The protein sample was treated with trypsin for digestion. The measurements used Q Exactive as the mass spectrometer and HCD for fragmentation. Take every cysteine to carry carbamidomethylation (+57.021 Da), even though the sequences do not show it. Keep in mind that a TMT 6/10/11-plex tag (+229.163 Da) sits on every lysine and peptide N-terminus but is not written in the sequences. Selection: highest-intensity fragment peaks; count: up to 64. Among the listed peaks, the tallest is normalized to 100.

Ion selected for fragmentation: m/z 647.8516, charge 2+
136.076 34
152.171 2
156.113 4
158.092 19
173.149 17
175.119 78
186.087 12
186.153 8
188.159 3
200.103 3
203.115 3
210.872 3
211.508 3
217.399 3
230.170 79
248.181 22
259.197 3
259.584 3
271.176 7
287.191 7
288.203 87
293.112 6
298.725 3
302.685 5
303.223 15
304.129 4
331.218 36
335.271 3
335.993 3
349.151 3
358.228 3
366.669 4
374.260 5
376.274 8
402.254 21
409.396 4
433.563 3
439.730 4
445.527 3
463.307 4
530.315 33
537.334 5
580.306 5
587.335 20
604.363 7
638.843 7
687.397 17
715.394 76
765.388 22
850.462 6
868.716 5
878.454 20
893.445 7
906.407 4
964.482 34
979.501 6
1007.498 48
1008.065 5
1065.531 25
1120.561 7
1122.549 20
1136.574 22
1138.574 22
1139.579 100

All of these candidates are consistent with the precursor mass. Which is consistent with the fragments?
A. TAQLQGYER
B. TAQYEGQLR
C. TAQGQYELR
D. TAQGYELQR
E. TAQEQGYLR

Option: C; peptide: TAQGQYELR.

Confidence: almost certain
Peaks accounted for:
175.119 y1
288.203 y2
580.306 y4
765.388 y6
893.445 y7
964.482 y8
331.218 b1
402.254 b2
530.315 b3
587.335 b4
715.394 b5
878.454 b6
1007.498 b7
158.092 y1-NH3
271.176 y2-NH3
303.223 a1
374.260 a2
687.397 a5
850.462 a6
979.501 a7
638.843 p-H2O++
186.087 internal QG
200.103 internal AQ
293.112 internal YE
349.151 internal GQY
136.076 Imm-Y
230.170 whole tag